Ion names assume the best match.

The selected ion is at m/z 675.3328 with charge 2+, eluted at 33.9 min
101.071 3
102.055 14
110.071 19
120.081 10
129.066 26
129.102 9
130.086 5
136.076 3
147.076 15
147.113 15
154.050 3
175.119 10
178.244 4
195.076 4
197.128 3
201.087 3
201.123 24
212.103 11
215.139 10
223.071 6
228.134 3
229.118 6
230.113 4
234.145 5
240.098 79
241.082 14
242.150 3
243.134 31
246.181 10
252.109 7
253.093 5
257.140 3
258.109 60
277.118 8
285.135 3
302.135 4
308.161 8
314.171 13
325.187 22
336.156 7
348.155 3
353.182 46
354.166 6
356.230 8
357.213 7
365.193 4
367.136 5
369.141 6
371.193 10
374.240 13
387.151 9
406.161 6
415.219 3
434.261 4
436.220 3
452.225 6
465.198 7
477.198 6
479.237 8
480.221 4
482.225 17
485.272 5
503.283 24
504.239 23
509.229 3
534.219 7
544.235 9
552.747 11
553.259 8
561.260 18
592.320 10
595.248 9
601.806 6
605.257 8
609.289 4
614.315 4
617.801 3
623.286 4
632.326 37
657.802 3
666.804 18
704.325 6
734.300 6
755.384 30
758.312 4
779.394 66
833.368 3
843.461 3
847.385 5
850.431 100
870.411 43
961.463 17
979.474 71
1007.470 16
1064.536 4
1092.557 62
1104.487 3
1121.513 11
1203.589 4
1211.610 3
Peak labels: {"y1 +K": 147.113, "y2 +V": 246.181, "y3 +Q": 374.240, "y4 +E": 503.283, "y5 +E": 632.326, "y6 +F": 779.394, "y7 +A": 850.431, "y8 +E": 979.474, "y9 +L": 1092.557, "b2 +EQ": 258.109, "b3 +L": 371.193, "b7": 847.385, "b9 +EQ": 1104.487, "y1-H2O": 129.102, "y1-NH3": 130.086, "y3-H2O": 356.230, "y3-NH3": 357.213, "y4-H2O": 485.272, "y5-H2O": 614.315, "y8-H2O": 961.463, "y10-NH3": 1203.589, "y10-H2O^2": 601.806, "b2-H2O": 240.098, "b2-NH3": 241.082, "b3-H2O": 353.182, "b3-NH3": 354.166, "b4-H2O": 482.225, "b5-H2O": 553.259, "a1": 102.055, "a2": 230.113, "internal-EA": 201.087, "internal-LE-CO": 215.139, "internal-QV": 228.134, "internal-QL": 242.150, "internal-LE": 243.134, "internal-FE": 277.118, "internal-LEA": 314.171, "internal-EAF": 348.155, "internal-EEQ-H2O": 369.141, "internal-EEQ": 387.151, "internal-FEE": 406.161, "internal-EAFE": 477.198, "internal-FEEQ": 534.219, "imm Q": 101.071, "imm F": 120.081}
Peptide: EQLEAFEEQVK (high, 99%)
PTMs: none | Calculated mass: 1348.6511 Da | Precursor mass error: -0.0 ppm | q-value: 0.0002 | Measured neutral mass: 1348.651 Da

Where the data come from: The sample was obtained from Prevotella intermedia ATCC 25611 = DSM 20706. Recorded for this sample: strain: ATCC 25611. The proteins underwent trypsin digestion. The fragmentation method was HCD, and the measurements were made on Orbitrap Fusion Lumos.